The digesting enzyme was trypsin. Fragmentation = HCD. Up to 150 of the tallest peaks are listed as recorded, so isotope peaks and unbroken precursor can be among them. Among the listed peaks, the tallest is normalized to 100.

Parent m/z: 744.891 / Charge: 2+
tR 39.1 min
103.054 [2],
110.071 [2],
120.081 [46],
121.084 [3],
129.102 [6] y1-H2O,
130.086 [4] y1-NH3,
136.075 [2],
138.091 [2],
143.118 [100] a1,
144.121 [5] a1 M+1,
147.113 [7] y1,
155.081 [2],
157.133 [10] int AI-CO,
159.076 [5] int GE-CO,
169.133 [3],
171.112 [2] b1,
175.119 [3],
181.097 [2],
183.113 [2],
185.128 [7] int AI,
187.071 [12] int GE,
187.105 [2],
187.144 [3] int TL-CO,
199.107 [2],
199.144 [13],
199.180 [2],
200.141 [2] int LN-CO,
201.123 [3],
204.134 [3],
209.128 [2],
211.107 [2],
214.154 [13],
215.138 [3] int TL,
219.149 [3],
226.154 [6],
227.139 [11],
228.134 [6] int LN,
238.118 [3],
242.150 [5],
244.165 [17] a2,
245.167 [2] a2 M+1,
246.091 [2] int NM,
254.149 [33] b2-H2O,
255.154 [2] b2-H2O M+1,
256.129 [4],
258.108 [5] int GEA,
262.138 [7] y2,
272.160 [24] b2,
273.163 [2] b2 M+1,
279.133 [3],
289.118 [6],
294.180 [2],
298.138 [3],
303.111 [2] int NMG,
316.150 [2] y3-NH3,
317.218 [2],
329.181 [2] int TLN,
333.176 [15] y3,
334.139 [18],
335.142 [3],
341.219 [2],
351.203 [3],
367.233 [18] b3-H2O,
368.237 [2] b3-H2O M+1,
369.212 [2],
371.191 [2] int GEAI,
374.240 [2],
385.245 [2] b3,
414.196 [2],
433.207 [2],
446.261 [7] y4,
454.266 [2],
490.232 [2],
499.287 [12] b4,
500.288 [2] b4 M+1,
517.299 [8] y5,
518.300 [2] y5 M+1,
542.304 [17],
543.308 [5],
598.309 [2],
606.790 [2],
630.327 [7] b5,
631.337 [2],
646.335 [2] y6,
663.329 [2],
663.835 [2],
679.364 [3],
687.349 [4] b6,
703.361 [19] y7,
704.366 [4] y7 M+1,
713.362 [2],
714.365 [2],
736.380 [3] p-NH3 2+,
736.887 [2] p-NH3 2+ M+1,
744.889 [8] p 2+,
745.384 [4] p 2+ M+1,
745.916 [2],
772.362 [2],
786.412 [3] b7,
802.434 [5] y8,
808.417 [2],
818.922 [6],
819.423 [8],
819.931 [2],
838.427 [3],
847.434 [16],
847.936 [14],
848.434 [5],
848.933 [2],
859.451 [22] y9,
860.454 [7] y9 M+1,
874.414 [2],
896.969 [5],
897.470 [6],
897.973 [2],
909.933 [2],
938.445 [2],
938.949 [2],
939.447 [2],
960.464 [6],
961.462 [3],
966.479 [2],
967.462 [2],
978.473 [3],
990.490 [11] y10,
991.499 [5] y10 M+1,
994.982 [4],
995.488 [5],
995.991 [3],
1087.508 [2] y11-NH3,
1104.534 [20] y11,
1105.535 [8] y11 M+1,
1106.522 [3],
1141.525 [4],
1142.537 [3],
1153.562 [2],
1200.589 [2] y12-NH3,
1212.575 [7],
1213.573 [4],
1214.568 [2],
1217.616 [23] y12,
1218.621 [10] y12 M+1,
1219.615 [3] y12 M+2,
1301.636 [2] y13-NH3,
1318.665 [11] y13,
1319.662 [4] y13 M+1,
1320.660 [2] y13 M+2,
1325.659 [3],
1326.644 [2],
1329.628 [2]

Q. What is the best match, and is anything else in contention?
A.
- [+57.0215]-ITLNMGVGEAIADK - 85%

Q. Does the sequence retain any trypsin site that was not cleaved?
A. Zero missed sites.

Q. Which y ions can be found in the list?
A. y1, y2, y3, y4, y5, y6, y7, y8, y9, y10, y11, y12 and y13.

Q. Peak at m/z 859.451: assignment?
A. The signal at m/z 859.451 corresponds to y9, namely the last 9 residues (GVGEAIADK), charge 1+.